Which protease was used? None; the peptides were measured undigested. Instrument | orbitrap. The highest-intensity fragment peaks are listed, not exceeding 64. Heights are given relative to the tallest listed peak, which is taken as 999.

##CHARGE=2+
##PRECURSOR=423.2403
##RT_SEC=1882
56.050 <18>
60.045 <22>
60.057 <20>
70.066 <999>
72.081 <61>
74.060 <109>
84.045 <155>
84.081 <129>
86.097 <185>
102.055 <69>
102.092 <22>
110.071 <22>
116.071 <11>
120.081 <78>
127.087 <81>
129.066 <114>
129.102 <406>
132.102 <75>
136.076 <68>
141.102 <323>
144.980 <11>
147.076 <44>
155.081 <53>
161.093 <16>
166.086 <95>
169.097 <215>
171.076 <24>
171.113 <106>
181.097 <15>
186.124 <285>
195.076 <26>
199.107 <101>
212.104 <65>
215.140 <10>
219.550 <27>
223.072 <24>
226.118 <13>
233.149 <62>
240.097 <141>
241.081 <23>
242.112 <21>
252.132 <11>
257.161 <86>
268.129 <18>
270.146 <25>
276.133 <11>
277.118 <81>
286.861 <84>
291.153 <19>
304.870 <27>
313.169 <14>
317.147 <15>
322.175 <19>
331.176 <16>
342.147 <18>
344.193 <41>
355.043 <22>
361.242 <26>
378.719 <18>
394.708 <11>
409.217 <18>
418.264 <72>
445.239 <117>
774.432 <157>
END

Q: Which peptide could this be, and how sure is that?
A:
#1 APTSAGKTL, high, 99%

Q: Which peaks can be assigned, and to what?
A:
60.05,imm(S)
70.07,imm(P)
74.06,imm(T)
84.08,imm(K-NH3)
86.10,imm(L/I)
129.07,internal AG
132.10,y1
141.10,a2
169.10,b2
171.11,internal PT-CO
181.10,internal PT-H2O
186.12,internal GK
199.11,internal PT
215.14,y2-H2O
233.15,y2
252.13,b3-H2O
257.16,internal AGK
270.15,b3
317.15,internal TSAG
344.19,internal SAGK
361.24,y3
378.72,y8-H2O²⁺
418.26,y4
774.43,y8

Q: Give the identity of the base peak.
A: The peak at m/z 70.066 is the ion imm(P), which here means the immonium ion of proline.

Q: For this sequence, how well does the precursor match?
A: Since the calculated m/z is 423.2400, the error works out to +0.7 ppm.